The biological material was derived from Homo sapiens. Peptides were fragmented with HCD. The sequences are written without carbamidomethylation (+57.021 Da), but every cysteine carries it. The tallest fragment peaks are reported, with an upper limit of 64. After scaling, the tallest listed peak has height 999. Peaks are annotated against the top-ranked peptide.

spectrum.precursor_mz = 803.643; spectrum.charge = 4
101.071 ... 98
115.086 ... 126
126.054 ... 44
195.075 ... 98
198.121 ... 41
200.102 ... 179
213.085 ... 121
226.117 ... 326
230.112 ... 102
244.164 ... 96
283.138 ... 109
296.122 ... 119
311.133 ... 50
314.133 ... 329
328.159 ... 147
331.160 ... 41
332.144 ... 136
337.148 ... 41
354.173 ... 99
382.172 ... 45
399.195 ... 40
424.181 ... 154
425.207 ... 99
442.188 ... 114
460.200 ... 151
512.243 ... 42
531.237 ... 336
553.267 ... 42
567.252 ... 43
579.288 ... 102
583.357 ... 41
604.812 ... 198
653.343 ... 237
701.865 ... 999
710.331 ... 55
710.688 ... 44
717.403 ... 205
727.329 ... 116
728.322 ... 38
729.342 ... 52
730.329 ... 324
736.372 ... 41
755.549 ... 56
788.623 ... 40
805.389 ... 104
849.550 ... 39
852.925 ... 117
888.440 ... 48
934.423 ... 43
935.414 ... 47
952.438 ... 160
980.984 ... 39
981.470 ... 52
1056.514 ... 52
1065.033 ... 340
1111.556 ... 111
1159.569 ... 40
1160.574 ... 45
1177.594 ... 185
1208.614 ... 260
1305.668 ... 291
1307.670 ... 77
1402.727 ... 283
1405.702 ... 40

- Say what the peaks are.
  Imm-Q (101.07), internal-QP-CO (198.12), internal-QA (200.10), b2-H2O (213.09), internal-QP (226.12), internal-TQ (230.11), y2 (244.16), internal-PAN (283.14), b3-H2O (314.13), internal-QAQ (328.16), internal-TTQ (331.16), b3 (332.14), internal-QPQ (354.17), internal-QAQA (399.20), b4-H2O (442.19), b4 (460.20), internal-PANAAS (512.24), b5 (531.24), internal-PQPANA (579.29), y5 (583.36), y11²⁺ (604.81), y12²⁺ (653.34), y13²⁺ (701.87), b7 (730.33), y16²⁺ (852.93), y17²⁺ (888.44), y19²⁺ (980.98), y21-NH3²⁺ (1056.51), y21²⁺ (1065.03), y10 (1111.56), y23²⁺ (1177.59), y11 (1208.61), y12 (1305.67), y13 (1402.73)

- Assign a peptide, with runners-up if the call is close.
  (ac)-STTQAQAQPQPANAASTNPPPPETSNPNKPK
Confidence: 0.99

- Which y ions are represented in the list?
  y2, y5, y10, y11, y12, y13, y16, y17, y19, y21 and y23.

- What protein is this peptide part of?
  Bromodomain-containing protein 4 (BRD4, O60885), residues 27 to 57.